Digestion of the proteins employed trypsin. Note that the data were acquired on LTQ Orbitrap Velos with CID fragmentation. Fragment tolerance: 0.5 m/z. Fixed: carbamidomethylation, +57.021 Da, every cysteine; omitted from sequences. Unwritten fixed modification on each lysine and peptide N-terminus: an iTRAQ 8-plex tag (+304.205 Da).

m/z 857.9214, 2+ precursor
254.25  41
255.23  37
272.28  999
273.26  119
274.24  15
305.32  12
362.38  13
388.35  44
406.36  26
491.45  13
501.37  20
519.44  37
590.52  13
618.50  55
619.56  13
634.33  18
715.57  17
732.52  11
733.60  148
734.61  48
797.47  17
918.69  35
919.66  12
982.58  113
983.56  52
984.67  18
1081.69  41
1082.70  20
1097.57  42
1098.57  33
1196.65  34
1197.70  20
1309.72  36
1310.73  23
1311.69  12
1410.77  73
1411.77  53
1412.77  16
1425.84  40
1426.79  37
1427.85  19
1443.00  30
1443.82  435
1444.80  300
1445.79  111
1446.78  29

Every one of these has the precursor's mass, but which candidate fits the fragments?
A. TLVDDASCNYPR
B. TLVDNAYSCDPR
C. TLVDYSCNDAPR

The answer is TLVDNAYSCDPR, option B. Count of matched b and y ions: 12 for A, 15 for B and 13 for C.

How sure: 99%
Explained peaks: y2-H2O (254.25), y2 (272.28), b1 (406.36), a2 (491.45), b2-H2O (501.37), b2 (519.44), a3 (590.52), b3 (618.50), b3 13C (619.56), b4-H2O (715.57), b4 (733.60), b4 13C (734.61), b6 (918.69), b6 13C (919.66), y8 (982.58), y8 13C (983.56), b7 (1081.69), b7 13C (1082.70), y9 (1097.57), y9 13C (1098.57), y10 (1196.65), y10 13C (1197.70), y11 (1309.72), b10-H2O (1425.84), b10 (1443.82), b10 13C (1444.80)